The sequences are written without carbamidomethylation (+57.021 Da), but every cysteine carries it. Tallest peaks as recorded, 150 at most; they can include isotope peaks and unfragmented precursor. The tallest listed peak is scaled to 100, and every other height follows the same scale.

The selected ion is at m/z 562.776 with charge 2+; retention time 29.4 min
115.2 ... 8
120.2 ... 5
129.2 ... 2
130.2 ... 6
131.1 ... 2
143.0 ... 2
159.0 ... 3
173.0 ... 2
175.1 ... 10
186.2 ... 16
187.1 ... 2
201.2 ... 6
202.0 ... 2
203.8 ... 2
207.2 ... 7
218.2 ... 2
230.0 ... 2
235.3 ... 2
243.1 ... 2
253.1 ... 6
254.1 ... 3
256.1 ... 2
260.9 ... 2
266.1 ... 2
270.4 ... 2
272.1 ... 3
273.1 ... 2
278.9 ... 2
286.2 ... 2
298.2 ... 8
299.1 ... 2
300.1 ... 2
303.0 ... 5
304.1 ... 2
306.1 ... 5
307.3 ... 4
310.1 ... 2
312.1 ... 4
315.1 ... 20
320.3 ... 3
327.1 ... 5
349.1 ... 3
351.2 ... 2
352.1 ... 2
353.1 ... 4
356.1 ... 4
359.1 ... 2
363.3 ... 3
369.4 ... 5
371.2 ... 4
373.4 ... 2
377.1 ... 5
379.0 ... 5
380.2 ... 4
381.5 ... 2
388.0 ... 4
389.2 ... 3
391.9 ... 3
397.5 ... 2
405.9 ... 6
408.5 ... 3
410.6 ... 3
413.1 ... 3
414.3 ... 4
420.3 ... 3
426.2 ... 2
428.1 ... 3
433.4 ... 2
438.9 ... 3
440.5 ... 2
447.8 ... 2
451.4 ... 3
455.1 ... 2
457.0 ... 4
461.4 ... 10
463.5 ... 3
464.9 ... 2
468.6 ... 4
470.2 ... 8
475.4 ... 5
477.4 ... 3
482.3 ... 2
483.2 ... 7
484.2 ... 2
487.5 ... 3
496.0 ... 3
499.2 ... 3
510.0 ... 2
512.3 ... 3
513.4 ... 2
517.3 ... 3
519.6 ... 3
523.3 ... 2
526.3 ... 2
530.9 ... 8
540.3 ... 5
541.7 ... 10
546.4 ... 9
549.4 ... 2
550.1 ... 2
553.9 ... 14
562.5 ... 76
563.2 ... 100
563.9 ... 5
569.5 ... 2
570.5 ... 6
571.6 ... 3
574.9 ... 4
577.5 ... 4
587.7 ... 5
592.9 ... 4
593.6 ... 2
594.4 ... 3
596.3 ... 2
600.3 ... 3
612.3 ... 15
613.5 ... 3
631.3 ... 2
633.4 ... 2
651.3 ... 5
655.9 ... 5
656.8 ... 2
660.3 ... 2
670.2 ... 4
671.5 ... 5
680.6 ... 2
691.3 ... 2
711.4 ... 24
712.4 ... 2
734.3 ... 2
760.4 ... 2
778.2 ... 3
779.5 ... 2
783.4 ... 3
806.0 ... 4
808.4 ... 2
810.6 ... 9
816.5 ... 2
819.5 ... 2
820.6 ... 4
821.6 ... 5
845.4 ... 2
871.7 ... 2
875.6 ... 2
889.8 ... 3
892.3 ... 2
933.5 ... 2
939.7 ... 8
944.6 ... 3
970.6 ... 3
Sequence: (carb)-AAEVVENGHR
Confidence: 90%
Modifications: carbamylation on the N-terminus | Calculated mass: 1123.5370 Da | Bond coverage: 9 of 9 | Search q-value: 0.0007 | Neutral mass: 1123.537 Da | Residues whose order the peaks leave open: none
Assigned peaks: y6 = 711.4, b3 = 315.1, b2 = 186.2, y5 = 612.3, precursor-H2O²⁺ = 553.9, y1 = 175.1, y7 = 810.6, y8²⁺ = 470.2, y8 = 939.7, b1 = 115.2, y4 = 483.2, y3 = 369.4, b4 = 414.3, y2 = 312.1, y6+i = 712.4, y4+i = 484.2, b9-NH3 = 933.5

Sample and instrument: The sample originates from Methylorubrum extorquens PA1. Experimental condition: strain: PA1; material: bacterial cells. Proteolysis: trypsin. The instrument was Orbitrap Fusion, and the fragmentation method was HCD. Fragment tolerance: 0.5 m/z.